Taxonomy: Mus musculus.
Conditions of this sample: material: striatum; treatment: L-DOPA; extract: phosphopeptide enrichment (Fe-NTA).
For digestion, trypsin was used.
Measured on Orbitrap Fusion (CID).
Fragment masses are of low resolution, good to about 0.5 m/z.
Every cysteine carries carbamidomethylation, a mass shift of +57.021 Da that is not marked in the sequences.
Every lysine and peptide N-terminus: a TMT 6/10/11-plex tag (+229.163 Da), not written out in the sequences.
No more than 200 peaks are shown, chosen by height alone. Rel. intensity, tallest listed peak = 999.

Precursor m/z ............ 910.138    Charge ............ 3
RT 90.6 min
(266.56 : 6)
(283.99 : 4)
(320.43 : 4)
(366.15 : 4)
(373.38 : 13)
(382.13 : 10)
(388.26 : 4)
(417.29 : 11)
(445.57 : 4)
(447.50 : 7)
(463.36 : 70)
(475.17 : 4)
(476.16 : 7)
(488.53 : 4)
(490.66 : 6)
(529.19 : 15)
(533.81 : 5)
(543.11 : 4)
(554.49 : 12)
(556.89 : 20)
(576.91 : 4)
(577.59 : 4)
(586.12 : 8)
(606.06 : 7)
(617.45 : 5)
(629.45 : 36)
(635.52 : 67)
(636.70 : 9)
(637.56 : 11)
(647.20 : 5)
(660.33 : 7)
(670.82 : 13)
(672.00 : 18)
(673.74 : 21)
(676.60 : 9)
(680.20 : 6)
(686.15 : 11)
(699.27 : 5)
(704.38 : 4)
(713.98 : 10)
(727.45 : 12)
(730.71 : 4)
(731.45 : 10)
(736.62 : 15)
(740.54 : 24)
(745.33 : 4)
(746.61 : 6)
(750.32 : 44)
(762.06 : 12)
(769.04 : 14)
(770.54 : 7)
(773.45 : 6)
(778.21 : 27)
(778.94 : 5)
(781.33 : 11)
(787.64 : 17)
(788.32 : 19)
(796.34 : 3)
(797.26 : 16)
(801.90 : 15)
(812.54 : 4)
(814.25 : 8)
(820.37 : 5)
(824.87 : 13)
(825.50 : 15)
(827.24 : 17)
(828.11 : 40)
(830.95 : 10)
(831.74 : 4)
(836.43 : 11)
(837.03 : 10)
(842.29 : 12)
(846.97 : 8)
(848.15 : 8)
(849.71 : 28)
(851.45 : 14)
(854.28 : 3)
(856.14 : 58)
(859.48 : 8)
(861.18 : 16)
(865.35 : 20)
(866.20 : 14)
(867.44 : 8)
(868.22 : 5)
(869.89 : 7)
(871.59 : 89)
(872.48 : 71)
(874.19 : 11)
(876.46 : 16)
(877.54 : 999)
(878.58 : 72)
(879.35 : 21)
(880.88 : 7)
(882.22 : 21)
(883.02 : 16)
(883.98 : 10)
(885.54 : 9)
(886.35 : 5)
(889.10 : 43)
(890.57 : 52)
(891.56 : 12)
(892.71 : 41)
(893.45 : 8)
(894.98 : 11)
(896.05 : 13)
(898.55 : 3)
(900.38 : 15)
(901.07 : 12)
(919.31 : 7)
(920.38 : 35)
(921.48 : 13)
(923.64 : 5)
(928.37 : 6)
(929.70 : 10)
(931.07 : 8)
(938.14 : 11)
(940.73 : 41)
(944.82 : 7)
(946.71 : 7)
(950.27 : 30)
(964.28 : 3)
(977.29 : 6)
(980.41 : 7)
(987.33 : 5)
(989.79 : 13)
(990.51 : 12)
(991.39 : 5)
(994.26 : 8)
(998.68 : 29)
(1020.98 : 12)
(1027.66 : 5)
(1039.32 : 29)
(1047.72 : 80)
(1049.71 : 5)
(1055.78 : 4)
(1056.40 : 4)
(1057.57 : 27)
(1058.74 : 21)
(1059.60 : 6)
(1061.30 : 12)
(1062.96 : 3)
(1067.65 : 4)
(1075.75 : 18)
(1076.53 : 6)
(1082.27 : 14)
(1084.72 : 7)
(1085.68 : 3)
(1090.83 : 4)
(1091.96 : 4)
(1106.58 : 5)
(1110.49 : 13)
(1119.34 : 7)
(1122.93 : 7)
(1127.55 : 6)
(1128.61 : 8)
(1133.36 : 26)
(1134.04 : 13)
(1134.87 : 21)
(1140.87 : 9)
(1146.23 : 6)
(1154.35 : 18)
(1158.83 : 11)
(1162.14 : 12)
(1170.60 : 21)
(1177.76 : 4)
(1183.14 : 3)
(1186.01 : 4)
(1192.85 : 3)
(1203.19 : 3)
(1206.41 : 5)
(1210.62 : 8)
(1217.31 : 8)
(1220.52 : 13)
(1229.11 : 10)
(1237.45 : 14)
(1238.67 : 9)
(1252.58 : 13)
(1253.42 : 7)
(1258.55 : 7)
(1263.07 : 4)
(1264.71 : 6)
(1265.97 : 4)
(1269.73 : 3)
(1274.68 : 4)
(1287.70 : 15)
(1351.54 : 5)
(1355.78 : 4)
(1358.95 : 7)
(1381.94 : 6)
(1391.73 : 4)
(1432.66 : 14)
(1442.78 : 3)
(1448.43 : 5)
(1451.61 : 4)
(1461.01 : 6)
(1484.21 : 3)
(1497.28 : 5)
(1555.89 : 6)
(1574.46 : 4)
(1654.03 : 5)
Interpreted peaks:
463.36 y(2)+
635.52 y(4)+
750.32 y(5)+
849.71 y(6)+
920.38 y(7)+
1057.57 y(8)+
1170.60 y(9)+
1047.72 b(15)++
856.14 b(12)-H3PO4++
998.68 b(15)-H3PO4++
877.54 parent-H3PO4+++
636.70 y(4)+ iso1
921.48 y(7)+ iso1
1058.74 y(8)+ iso1
Top hit: SAKSEESLT(ph)SLHAVDGDSK
ID confidence: tentative, 40%
Runners-up: S(ph)AKSEESLTSLHAVDGDSK, doubtful, 20%; SAKSEESLTS(ph)LHAVDGDSK, doubtful, 20%; SAKSEES(ph)LTSLHAVDGDSK, doubtful, 10%
Protein match: Rho GTPase-activating protein 32 (Arhgap32, Q811P8) | Residues: 703-721 | Protein's organism: Mus musculus